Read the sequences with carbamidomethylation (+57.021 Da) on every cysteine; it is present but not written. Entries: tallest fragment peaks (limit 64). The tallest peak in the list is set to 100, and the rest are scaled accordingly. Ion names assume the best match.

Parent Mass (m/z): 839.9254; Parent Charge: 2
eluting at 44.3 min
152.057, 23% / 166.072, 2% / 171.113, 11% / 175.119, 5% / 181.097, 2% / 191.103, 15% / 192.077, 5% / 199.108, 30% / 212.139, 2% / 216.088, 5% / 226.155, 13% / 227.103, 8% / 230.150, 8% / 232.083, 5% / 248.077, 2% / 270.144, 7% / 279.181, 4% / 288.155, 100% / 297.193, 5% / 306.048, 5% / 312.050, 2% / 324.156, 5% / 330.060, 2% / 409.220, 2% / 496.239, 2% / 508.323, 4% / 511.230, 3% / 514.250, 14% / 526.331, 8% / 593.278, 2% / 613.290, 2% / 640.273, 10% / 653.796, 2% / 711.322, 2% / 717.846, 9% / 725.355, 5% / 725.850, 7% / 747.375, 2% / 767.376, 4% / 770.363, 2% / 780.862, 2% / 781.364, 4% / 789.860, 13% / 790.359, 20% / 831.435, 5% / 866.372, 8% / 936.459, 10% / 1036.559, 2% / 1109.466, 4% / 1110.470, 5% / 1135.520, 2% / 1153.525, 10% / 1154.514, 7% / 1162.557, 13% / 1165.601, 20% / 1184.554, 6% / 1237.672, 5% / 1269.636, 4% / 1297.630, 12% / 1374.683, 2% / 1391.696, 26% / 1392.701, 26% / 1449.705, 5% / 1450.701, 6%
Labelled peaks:
PT-CO internal: 171.113
PT-H2O internal: 181.097
y2: 191.103
PT internal: 199.108
b2-H2O: 212.139
KP internal: 226.155
EP internal: 227.103
b2: 230.150
y3-H2O: 270.144
y3: 288.155
PKA internal: 297.193
PEP internal: 324.156
y5-H2O: 496.239
b5-H2O: 508.323
PPAGGM internal: 511.230
y5: 514.250
b5: 526.331
y15(2+): 725.355
y15(2+) iso1: 725.850
b11: 1036.559
y12: 1153.525
b12: 1165.601
b14-NH3: 1374.683
b14: 1391.696
b14 iso1: 1392.701
y15: 1449.705
y15 iso1: 1450.701
Call: TKPKAPPAGGMEPEPTA [0.90]
Intensity explained: 61%
From protein: ATP-dependent zinc metalloprotease FtsH (ftsH, Q5LNU8)
Location: 623-639
Protein's organism: Ruegeria pomeroyi
Precursor neutral mass: 1677.836 Da

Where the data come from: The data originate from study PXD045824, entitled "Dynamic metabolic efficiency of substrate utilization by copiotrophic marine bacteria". Species in the dataset: Alteromonas macleodii and Ruegeria pomeroyi DSS-3. Recorded for this sample: strain: DSS-3; material: cells; medium: glucose + acetate. Proteins were digested with trypsin. The experiment used Orbitrap Fusion as its mass spectrometer.